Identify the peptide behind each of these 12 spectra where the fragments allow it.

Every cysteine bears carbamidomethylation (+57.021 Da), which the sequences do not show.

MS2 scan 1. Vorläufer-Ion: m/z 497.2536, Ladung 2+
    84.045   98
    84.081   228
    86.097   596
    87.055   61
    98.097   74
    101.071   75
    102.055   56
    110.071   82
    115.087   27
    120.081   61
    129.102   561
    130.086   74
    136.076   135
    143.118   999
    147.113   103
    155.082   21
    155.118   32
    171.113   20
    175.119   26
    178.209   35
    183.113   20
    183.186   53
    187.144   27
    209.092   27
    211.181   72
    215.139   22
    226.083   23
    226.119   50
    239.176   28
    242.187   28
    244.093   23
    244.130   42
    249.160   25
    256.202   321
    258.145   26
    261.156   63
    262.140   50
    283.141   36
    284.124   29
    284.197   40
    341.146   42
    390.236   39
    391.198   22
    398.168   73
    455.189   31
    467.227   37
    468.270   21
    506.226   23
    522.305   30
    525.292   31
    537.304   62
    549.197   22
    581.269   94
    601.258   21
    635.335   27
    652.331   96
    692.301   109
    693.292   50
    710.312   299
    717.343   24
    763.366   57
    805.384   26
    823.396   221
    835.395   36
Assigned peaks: [(84.045, "imm(E-H2O)"), (84.081, "imm(K-NH3)"), (86.097, "imm(L/I)"), (87.055, "imm(N)"), (102.055, "imm(E)"), (136.076, "imm(Y)"), (143.118, "a(1)+"), (171.113, "b(1)+"), (226.083, "internal EN-H2O"), (244.093, "internal EN"), (256.202, "a(2)+"), (284.197, "b(2)+"), (467.227, "y(3)+"), (506.226, "internal ENVY"), (581.269, "y(4)+"), (692.301, "y(5)-H2O+"), (693.292, "y(5)-NH3+"), (710.312, "y(5)+"), (805.384, "y(6)-H2O+"), (823.396, "y(6)+")]
Proposed sequence: (+42.01)-KIENVYW
Probability: 0.95
Mass error: -4.1 ppm

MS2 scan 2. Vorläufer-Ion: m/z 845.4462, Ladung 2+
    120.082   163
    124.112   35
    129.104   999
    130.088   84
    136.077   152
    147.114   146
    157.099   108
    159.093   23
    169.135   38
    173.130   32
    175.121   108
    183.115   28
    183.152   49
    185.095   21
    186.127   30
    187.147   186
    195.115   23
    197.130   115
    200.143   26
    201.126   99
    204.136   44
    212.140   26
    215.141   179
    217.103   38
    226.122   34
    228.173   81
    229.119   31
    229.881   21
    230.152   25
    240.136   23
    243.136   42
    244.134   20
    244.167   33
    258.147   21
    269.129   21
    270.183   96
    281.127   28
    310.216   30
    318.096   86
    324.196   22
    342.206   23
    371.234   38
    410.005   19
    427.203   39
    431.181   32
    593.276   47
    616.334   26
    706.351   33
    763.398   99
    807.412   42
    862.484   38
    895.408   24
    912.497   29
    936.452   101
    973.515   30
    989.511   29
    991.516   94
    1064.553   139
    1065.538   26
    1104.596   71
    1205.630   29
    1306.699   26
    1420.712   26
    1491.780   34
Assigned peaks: -
Proposed sequence: no confident match

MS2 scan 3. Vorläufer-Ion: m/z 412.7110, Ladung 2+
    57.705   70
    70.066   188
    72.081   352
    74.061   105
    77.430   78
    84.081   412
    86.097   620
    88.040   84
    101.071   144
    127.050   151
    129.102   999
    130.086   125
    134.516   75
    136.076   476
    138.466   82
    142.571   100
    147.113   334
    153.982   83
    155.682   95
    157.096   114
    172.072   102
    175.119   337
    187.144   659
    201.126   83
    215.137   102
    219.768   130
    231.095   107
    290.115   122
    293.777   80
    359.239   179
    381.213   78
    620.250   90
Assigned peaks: -
Proposed sequence: unknown

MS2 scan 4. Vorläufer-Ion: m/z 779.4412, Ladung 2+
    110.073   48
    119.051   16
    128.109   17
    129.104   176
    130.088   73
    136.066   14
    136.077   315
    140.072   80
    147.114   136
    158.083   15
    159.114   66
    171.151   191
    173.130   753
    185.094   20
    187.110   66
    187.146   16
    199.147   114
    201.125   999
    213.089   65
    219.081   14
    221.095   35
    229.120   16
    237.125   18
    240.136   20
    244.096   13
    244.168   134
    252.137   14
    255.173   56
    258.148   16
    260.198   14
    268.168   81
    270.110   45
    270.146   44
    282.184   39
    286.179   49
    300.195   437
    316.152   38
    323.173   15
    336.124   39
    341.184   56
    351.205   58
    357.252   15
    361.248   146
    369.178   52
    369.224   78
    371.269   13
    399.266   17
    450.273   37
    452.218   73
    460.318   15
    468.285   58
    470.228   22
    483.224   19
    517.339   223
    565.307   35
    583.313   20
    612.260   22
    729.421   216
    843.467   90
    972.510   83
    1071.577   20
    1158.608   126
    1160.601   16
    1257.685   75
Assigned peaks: -
Proposed sequence: unassigned

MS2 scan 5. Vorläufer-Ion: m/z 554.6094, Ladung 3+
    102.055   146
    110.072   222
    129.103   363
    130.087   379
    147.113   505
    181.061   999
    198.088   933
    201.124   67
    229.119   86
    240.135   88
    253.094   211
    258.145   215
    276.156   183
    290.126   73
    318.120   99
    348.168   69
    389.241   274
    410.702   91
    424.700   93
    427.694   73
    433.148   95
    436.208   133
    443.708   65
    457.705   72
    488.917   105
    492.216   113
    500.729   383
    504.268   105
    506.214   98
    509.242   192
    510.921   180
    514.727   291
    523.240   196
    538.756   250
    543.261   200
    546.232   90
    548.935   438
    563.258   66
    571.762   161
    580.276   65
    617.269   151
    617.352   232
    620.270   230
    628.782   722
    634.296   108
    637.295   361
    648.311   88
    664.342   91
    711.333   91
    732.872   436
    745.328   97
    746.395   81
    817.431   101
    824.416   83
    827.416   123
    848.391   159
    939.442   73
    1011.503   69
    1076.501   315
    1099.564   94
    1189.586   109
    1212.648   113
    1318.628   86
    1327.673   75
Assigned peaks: -
Proposed sequence: unidentified

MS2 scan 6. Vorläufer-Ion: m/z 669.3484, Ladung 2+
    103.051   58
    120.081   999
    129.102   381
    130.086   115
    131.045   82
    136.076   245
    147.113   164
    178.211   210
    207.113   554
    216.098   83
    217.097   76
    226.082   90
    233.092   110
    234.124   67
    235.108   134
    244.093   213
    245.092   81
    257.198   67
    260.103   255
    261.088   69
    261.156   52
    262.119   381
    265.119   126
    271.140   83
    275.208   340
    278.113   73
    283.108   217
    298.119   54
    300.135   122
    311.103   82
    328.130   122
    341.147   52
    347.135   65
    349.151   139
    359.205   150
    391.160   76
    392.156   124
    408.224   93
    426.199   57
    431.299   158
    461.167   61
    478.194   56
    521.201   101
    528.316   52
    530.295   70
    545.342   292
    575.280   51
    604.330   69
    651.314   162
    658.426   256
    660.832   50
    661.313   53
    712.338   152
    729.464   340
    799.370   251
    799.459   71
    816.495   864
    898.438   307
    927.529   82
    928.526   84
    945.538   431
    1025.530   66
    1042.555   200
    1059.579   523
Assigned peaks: [(120.081, "imm(F)"), (129.102, "y(1)-H2O+"), (130.086, "y(1)-NH3+"), (147.113, "y(1)+"), (216.098, "internal NE-CO"), (226.082, "internal NE-H2O"), (234.124, "internal FN-CO"), (244.093, "internal NE"), (245.092, "internal NE isotope"), (257.198, "y(2)-H2O+"), (262.119, "internal FN"), (271.140, "internal NGV"), (275.208, "y(2)+"), (391.160, "b(3)+"), (431.299, "y(4)+"), (478.194, "internal FNES"), (528.316, "y(5)-NH3+"), (530.295, "y(10)++"), (545.342, "y(5)+"), (658.426, "y(6)+"), (729.464, "y(7)+"), (816.495, "y(8)+"), (927.529, "y(9)-H2O+"), (928.526, "y(9)-H2O+ isotope"), (945.538, "y(9)+"), (1042.555, "y(10)-NH3+"), (1059.579, "y(10)+")]
Proposed sequence: (+42.01)-SFNESALNGVKK via the M+2 peak
Probability: 0.90

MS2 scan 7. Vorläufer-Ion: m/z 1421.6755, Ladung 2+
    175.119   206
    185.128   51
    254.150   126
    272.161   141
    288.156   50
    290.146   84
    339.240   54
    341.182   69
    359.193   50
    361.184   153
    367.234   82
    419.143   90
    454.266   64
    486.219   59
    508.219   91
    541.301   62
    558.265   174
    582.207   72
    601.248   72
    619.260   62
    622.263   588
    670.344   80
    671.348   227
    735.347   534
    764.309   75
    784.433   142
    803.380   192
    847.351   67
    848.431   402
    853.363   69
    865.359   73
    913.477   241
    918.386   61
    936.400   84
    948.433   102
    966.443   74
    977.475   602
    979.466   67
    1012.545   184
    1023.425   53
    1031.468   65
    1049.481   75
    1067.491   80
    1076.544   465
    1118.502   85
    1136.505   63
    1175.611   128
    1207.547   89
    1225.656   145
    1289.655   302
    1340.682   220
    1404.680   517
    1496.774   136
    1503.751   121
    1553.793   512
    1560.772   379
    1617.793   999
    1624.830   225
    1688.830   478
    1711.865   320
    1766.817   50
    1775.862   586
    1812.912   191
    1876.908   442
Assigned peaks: [(175.119, "y(1)+"), (185.128, "b(2)+"), (254.150, "b(3)-H2O+"), (272.161, "b(3)+"), (288.156, "internal SLS"), (290.146, "y(2)+"), (359.193, "internal ASLS"), (361.184, "y(3)+"), (367.234, "b(4)-H2O+"), (419.143, "internal SSED"), (454.266, "b(5)-H2O+"), (508.219, "y(4)+"), (541.301, "b(6)-H2O+"), (558.265, "y(5)-CH4SO+"), (622.263, "y(5)+"), (670.344, "b(7)-H2O+"), (671.348, "y(6)-CH4SO+"), (735.347, "y(6)+"), (784.433, "y(7)-CH4SO+"), (803.380, "b(8)+"), (848.431, "y(7)+"), (913.477, "y(8)-CH4SO+"), (948.433, "b(9)-H2O+"), (966.443, "b(9)+"), (977.475, "y(8)+"), (1012.545, "y(9)-CH4SO+"), (1049.481, "b(10)-H2O+"), (1067.491, "b(10)+"), (1076.544, "y(9)+"), (1136.505, "b(11)-H2O+"), (1175.611, "y(10)+"), (1207.547, "b(12)-H2O+"), (1225.656, "y(11)-CH4SO+"), (1289.655, "y(11)+"), (1340.682, "y(12)-CH4SO+"), (1404.680, "y(12)+"), (1496.774, "y(14)-CH4SO+"), (1503.751, "y(13)+"), (1553.793, "y(15)-CH4SO+"), (1560.772, "y(14)+"), (1617.793, "y(15)+"), (1624.830, "y(16)-CH4SO+"), (1688.830, "y(16)+"), (1711.865, "y(17)-CH4SO+"), (1766.817, "b(18)+"), (1775.862, "y(17)+"), (1812.912, "y(18)-CH4SO+"), (1876.908, "y(18)+")]
Proposed sequence: LASLSSEDYTSAGGVDNVVEIINM(+15.99)ADR
Probability: 0.99
Mass error: +0.9 ppm

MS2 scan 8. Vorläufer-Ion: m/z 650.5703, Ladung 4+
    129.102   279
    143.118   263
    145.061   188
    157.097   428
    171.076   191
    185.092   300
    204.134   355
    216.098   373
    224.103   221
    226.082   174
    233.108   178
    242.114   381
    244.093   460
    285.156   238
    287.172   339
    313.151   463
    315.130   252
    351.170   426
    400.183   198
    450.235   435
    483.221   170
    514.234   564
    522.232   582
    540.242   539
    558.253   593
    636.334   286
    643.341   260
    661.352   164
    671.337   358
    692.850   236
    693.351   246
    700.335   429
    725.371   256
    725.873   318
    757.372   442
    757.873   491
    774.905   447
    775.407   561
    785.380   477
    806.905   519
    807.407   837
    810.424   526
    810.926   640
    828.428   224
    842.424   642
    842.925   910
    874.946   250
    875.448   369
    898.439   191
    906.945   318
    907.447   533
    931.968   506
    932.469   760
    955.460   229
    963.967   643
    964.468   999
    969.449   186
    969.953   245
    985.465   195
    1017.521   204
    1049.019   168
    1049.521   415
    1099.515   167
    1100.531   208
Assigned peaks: [(129.102, "y(1)-H2O+"), (145.061, "internal SG"), (157.097, "a(2)+"), (185.092, "b(2)+"), (204.134, "y(2)+"), (216.098, "internal SGA"), (224.103, "b(3)-H2O+"), (226.082, "internal NE-H2O"), (242.114, "b(3)+"), (244.093, "internal NE"), (285.156, "a(4)+"), (287.172, "y(3)-CH4SO+"), (313.151, "b(4)+"), (315.130, "internal NEA"), (351.170, "y(3)+"), (400.183, "b(5)+"), (450.235, "y(4)-CH4SO+"), (483.221, "b(6)-H2O+"), (514.234, "y(4)+"), (540.242, "b(7)-H2O+"), (558.253, "b(7)+"), (636.334, "y(6)-CH4SO+"), (643.341, "a(8)+"), (671.337, "b(8)+"), (692.850, "y(12)++"), (693.351, "y(12)++ isotope"), (700.335, "y(6)+"), (725.371, "y(13)-CH4SO++"), (725.873, "y(13)-CH4SO++ isotope"), (757.372, "y(13)++"), (757.873, "y(13)++ isotope"), (774.905, "y(14)-CH4SO++"), (775.407, "y(14)-CH4SO++ isotope"), (785.380, "b(9)+"), (806.905, "y(14)++"), (807.407, "y(14)++ isotope"), (810.424, "y(7)-H2O+"), (828.428, "y(7)+"), (842.424, "y(15)++"), (842.925, "y(15)++ isotope"), (874.946, "y(16)-CH4SO++"), (875.448, "y(16)-CH4SO++ isotope"), (898.439, "y(16)-NH3++"), (906.945, "y(16)++"), (907.447, "y(16)++ isotope"), (931.968, "y(17)-CH4SO++"), (932.469, "y(17)-CH4SO++ isotope"), (955.460, "y(17)-NH3++"), (963.967, "y(17)++"), (964.468, "y(17)++ isotope"), (985.465, "b(11)+"), (1049.019, "y(19)++"), (1049.521, "y(19)++ isotope")]
Proposed sequence: PSGASTGINEAVELRDGDKSVYM(+15.99)GK via the M+2 peak
Probability: 0.99

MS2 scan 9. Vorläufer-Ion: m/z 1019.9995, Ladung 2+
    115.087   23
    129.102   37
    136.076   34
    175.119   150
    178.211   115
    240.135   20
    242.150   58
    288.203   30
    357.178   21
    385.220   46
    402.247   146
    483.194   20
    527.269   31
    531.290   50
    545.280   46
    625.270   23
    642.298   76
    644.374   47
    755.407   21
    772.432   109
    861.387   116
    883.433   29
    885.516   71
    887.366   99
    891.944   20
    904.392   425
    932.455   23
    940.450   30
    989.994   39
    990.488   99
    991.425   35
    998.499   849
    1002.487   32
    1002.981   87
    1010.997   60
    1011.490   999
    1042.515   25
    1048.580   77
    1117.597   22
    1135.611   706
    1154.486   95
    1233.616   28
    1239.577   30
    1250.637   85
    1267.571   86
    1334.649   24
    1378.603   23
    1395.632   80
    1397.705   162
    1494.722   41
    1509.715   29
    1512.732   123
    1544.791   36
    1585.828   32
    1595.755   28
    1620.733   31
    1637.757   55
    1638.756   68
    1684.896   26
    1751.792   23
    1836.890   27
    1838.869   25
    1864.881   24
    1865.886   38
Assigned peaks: [(136.076, "imm(Y)"), (175.119, "y(1)+"), (242.150, "internal IQ"), (288.203, "y(2)+"), (357.178, "internal LEN"), (385.220, "y(3)-NH3+"), (402.247, "y(3)+"), (527.269, "b(4)+"), (531.290, "y(4)+"), (625.270, "b(5)-NH3+"), (642.298, "b(5)+"), (644.374, "y(5)+"), (755.407, "y(6)-NH3+"), (772.432, "y(6)+"), (883.433, "y(14)-NH3++"), (885.516, "y(7)+"), (887.366, "b(7)-NH3+"), (891.944, "y(14)++"), (904.392, "b(7)+"), (940.450, "y(15)-H2O++"), (991.425, "b(8)+"), (1010.997, "precursor-H2O++"), (1011.490, "precursor-NH3++"), (1048.580, "y(8)+"), (1117.597, "y(9)-H2O+"), (1135.611, "y(9)+"), (1154.486, "b(9)+"), (1233.616, "y(10)-NH3+"), (1239.577, "a(10)+"), (1250.637, "y(10)+"), (1267.571, "b(10)+"), (1378.603, "b(11)-NH3+"), (1395.632, "b(11)+"), (1397.705, "y(11)+"), (1494.722, "y(12)-H2O+"), (1512.732, "y(12)+"), (1620.733, "b(13)-NH3+"), (1637.757, "b(13)+"), (1638.756, "b(13)+ isotope"), (1751.792, "b(14)+"), (1836.890, "a(15)+"), (1864.881, "b(15)+"), (1865.886, "b(15)+ isotope")]
Proposed sequence: (+42.01)-VN(+0.98)NRDFN(+0.98)SYIQLENLR
Probability: 0.85
Competing matches: (+42.01)-VNN(+0.98)RDFN(+0.98)SYIQLENLR (confidence 0.10)
Mass error: +4.3 ppm

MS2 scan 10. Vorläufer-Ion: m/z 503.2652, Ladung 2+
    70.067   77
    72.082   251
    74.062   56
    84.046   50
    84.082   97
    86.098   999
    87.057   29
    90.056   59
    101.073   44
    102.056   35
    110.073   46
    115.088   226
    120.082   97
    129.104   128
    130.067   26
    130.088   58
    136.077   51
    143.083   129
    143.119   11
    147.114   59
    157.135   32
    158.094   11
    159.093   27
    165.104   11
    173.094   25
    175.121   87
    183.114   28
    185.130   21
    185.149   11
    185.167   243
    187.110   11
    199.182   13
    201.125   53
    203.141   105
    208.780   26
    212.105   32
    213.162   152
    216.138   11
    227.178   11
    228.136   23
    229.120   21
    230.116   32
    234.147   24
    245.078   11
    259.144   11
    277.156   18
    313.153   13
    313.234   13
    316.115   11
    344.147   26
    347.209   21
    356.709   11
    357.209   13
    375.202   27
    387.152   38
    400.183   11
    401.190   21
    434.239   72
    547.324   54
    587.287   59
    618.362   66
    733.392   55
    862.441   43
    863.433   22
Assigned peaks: [(72.082, "imm(V)"), (74.062, "imm(T)"), (84.046, "imm(E-H2O)"), (86.098, "imm(L/I)"), (102.056, "imm(E)"), (157.135, "internal AL-CO"), (158.094, "y(1)-NH3+"), (173.094, "internal AT"), (175.121, "y(1)+"), (183.114, "internal LS-H2O"), (185.130, "internal AL"), (201.125, "internal LS"), (245.078, "internal ED"), (259.144, "y(2)-NH3+"), (316.115, "internal EDA"), (347.209, "y(3)+"), (434.239, "y(4)+"), (547.324, "y(5)+"), (618.362, "y(6)+"), (733.392, "y(7)+"), (862.441, "y(8)+"), (863.433, "y(8)+ isotope")]
Proposed sequence: (+42.01)-VEDALSATR via the M+2 peak
Probability: 0.99

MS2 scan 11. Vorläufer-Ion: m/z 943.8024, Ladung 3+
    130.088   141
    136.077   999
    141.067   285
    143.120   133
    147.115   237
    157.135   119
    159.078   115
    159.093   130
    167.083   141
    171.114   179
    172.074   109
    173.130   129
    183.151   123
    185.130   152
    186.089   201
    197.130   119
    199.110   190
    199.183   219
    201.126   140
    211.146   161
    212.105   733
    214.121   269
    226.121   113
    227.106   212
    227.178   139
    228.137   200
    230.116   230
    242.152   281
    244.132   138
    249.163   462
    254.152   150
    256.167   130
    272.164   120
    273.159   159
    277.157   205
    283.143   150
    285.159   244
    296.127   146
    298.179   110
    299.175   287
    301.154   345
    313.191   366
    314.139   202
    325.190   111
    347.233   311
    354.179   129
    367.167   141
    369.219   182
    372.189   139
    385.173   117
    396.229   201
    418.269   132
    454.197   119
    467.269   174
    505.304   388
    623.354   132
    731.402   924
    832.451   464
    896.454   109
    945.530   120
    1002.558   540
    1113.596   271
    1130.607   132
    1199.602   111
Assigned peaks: -
Proposed sequence: not identified

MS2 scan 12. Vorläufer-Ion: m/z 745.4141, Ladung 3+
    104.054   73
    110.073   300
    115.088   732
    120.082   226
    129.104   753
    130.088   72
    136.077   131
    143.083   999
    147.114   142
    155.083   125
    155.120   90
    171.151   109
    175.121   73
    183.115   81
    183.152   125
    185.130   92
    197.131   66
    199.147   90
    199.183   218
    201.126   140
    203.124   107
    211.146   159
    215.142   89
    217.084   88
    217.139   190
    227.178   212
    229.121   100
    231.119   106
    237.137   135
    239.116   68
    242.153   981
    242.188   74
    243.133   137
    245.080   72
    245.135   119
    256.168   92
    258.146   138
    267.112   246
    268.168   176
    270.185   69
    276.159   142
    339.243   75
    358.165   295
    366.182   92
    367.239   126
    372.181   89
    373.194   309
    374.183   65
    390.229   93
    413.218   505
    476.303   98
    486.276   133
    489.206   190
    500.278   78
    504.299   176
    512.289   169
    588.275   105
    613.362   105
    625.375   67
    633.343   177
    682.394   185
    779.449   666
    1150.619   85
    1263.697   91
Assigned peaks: [(104.054, "imm(M)"), (110.073, "imm(H)"), (129.104, "y(1)-H2O+"), (130.088, "y(1)-NH3+"), (147.114, "y(1)+"), (258.146, "y(2)-H2O+"), (268.168, "internal IPG"), (270.185, "internal GIV"), (276.159, "y(2)+"), (358.165, "internal LED"), (366.182, "internal VHE"), (367.239, "internal PGIV"), (372.181, "internal LEE"), (374.183, "internal MLE"), (390.229, "y(7)++"), (413.218, "y(3)+"), (489.206, "internal MLED"), (500.278, "internal KLEE"), (504.299, "internal PGIVH"), (512.289, "y(4)+"), (625.375, "y(5)+"), (633.343, "internal PGIVHE"), (682.394, "y(6)+"), (779.449, "y(7)+"), (1150.619, "y(10)+"), (1263.697, "y(11)+")]
Proposed sequence: (+42.01)-VVMLEDIKLEEIPGIVHEK via the M+1 peak
Probability: 0.99

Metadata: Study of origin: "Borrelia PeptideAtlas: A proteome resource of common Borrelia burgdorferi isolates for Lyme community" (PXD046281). The sample was taken from Borreliella burgdorferi. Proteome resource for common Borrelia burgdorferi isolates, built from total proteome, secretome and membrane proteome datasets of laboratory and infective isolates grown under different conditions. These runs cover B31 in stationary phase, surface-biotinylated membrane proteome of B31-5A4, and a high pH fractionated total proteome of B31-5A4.